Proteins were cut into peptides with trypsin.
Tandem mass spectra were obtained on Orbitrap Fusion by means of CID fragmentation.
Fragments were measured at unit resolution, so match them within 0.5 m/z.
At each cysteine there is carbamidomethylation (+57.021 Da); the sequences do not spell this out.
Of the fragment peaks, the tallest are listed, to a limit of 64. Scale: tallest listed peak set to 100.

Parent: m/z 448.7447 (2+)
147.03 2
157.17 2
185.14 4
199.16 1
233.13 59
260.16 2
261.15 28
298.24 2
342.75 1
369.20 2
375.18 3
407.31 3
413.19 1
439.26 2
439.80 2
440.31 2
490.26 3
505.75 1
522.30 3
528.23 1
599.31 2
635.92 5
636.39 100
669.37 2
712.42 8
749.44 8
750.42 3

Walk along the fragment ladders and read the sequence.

Precursor m/z = 448.7447, charge = 2+, neutral mass = 895.475 Da.

The y ions, taken from the C-terminus, build up from water plus a proton (19.018):
y1 147.03: +128.01 = K/Q
y2 260.16: +113.13 = L/I
y3 407.31: +147.15 = F
y4 522.30: +114.99 = D
y5 636.39: +114.09 = N
y6 749.44: +113.05 = L/I
Remainder from the last y ion to MH+: 147.04 = F

Here is the b series, read from the N-terminus and starting from a proton (1.007):
b2 261.15: +260.14 = a gap that may be E + M, or F + L/I, or L/I + M(+15.99), or P + Y (this step gives no order)
b3 375.18: +114.03 = N
b4 490.26: +115.08 = D
b6 750.42: +260.16 = a gap that may be E + M, or F + L/I, or L/I + M(+15.99), or P + Y (this step gives no order)
Taking water and the last b ion from MH+ leaves 128.05 = K/Q

The spectrum matches FINDFLK, whose calculated mass is 895.480 Da. The mass differences alone cannot distinguish L from I or K from Q.

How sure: confident, 99%
Explained peaks: y1 147.03, y2 260.16, y3 407.31, y4 522.30, y5 636.39, y6 749.44, b2 261.15, b3 375.18, b4 490.26, b6 750.42, a2 233.13